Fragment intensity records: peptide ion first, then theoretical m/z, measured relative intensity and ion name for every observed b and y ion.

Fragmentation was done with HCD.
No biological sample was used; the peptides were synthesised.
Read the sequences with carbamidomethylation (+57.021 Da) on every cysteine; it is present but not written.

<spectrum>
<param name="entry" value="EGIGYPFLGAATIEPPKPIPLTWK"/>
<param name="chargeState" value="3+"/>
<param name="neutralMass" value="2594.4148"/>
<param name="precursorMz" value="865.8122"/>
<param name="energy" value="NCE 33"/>
<moz>1176.714 644.377 854.513 187.071 588.861 1038.598 1305.757 434.240 147.113 333.192 357.177 859.996 1079.661 1418.841 916.538 1519.888 300.155 520.240 1590.925 982.608 1718.984 990.072 547.324 760.448</moz>
<relInt>100.00 72.02 37.01 25.00 25.00 22.00 20.00 16.00 15.00 15.00 14.00 14.00 13.00 12.00 11.00 10.00 8.00 8.00 8.00 7.00 6.00 5.00 4.00 4.00</relInt>
<ann>"y10" "y5" "y7" "b2" "y10 2+" "y19 2+" "y11" "y3" "y1" "y2" "b4" "y16 2+" "y9" "y12" "y17 2+" "y13" "b3" "b5" "y14" "y8" "y16" "y18 2+" "y4" "y13 2+"</ann>
</spectrum>

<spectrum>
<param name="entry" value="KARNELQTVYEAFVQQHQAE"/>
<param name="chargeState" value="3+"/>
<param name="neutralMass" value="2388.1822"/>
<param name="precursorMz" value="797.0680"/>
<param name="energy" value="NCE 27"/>
<moz>520.796 666.849 702.367 471.262 839.401 602.328 986.469 740.332 484.215 775.902 1057.506 420.738 1040.585 825.436 148.060 1349.612 612.274 1186.549 712.410 941.516 675.310 889.465 420.204 1022.024 1203.648 347.156 493.738 953.495 219.098 599.326 1121.572 356.709 529.257 1086.053 1131.051 1403.728 370.670</moz>
<relInt>100.00 71.88 65.62 64.06 57.81 45.31 45.31 39.06 37.50 37.50 34.38 28.12 26.56 25.00 17.19 17.19 15.62 15.62 12.50 12.50 10.94 10.94 7.81 7.81 7.81 6.25 6.25 6.25 4.69 4.69 4.69 3.12 3.12 3.12 3.12 3.12 1.56</relInt>
<ann>"b9 2+" "b11 2+" "b12 2+" "b8 2+" "y7" "b10 2+" "y8" "y6" "y4" "b13 2+" "y9" "b7 2+" "b9" "b14 2+" "y1" "y11" "y5" "y10" "b6" "b8" "y11 2+" "b15 2+" "y7 2+" "b17 2+" "b10" "y3" "y8 2+" "b16 2+" "y2" "b5" "b19 2+" "b6 2+" "y9 2+" "b18 2+" "y19 2+" "b12" "y6 2+"</ann>
</spectrum>

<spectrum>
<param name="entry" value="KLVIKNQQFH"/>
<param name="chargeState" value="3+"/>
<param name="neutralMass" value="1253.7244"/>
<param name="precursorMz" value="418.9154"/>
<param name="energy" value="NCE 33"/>
<moz>156.077 303.145 401.204 457.746 673.305 242.186 801.400 507.280 563.822 337.156 341.255 431.204 914.484</moz>
<relInt>100.00 8.00 7.00 5.00 5.00 4.00 4.00 3.00 3.00 2.00 2.00 2.00 2.00</relInt>
<ann>"y1" "y2" "y6 2+" "y7 2+" "y5" "b2" "y6" "y8 2+" "y9 2+" "y5 2+" "b3" "y3" "y7"</ann>
</spectrum>

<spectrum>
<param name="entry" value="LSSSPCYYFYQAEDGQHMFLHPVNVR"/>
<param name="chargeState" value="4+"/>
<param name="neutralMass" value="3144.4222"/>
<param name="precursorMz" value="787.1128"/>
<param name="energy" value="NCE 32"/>
<moz>584.352 875.428 721.410 201.123 1020.989 717.875 839.910 1094.523 775.388 939.457 981.563 625.335 924.421 1112.603 1176.055 175.119 292.679 834.494 1257.587 388.230 478.919 958.398 361.209 1337.602 1434.742 487.299 583.955 730.018 517.261 556.805 560.275 632.271 680.995 795.334 1105.466 1386.128 375.187 417.226</moz>
<relInt>100.00 58.01 37.99 31.01 31.01 25.00 24.00 23.00 22.00 21.00 21.00 18.01 18.01 15.00 15.00 14.00 14.00 12.00 12.00 7.00 7.00 7.00 5.00 5.00 5.00 4.00 4.00 4.00 3.00 3.00 3.00 3.00 3.00 3.00 3.00 3.00 2.00 2.00</relInt>
<ann>"y5" "y15 2+" "y6" "b2" "y17 2+" "y12 2+" "y14 2+" "y18 2+" "y13 2+" "y16 2+" "y8" "y10 2+" "y22 3+" "y9" "y19 2+" "y1" "y5 2+" "y7" "y20 2+" "y3" "y12 3+" "b8" "y6 2+" "y21 2+" "y12" "y4" "y15 3+" "y18 3+" "y13 3+" "y9 2+" "y14 3+" "b6" "y17 3+" "b7" "b9" "y22 2+" "b4" "y10 3+"</ann>
</spectrum>

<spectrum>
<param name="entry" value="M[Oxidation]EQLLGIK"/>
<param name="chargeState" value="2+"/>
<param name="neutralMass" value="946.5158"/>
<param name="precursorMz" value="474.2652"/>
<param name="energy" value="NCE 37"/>
<moz>147.113 317.218 430.302 543.386 405.144 260.197 277.085 671.445 800.488 518.228 215.655 688.333</moz>
<relInt>100.00 93.99 56.01 36.01 32.01 22.00 18.99 18.01 13.00 9.00 1.00 1.00</relInt>
<ann>"y1" "y3" "y4" "y5" "b3" "y2" "b2" "y6" "y7" "b4" "y4 2+" "b6"</ann>
</spectrum>

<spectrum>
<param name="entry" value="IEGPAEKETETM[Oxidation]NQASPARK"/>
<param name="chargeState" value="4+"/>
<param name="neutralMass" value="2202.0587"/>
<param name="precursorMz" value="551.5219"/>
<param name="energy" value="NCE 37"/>
<moz>629.373 558.336 471.304 243.134 871.474 757.432 236.156 300.155 635.311 666.803 803.896 868.418 147.113 279.672 374.251 542.761 654.318 903.936 303.214 560.282 597.288 739.849 436.241 509.759 593.285 675.328 1185.563 624.804 686.325 697.332 725.383 1084.516 1119.557</moz>
<relInt>100.00 89.01 73.00 50.98 22.00 20.00 11.00 8.00 7.00 6.00 6.00 6.00 5.00 5.00 5.00 5.00 5.00 5.00 4.00 4.00 4.00 4.00 3.00 3.00 3.00 3.00 3.00 2.00 2.00 2.00 2.00 2.00 2.00</relInt>
<ann>"y6" "y5" "y4" "b2" "y8" "y7" "y4 2+" "b3" "y17 3+" "b12 2+" "y14 2+" "y15 2+" "y1" "y5 2+" "y3" "b10 2+" "y18 3+" "y16 2+" "y2" "y10 2+" "b6" "y13 2+" "y8 2+" "y9 2+" "b11 2+" "y12 2+" "b11" "y11 2+" "b19 3+" "y19 3+" "b7" "b10" "y10"</ann>
</spectrum>

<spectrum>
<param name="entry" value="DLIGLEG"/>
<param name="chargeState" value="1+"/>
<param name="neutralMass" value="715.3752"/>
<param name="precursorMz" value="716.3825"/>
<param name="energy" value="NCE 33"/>
<moz>399.224 229.118 342.202 205.082 512.308 318.166 488.271 375.187</moz>
<relInt>100.00 85.01 31.01 26.00 8.00 7.00 7.00 6.00</relInt>
<ann>"b4" "b2" "b3" "y2" "b5" "y3" "y5" "y4"</ann>
</spectrum>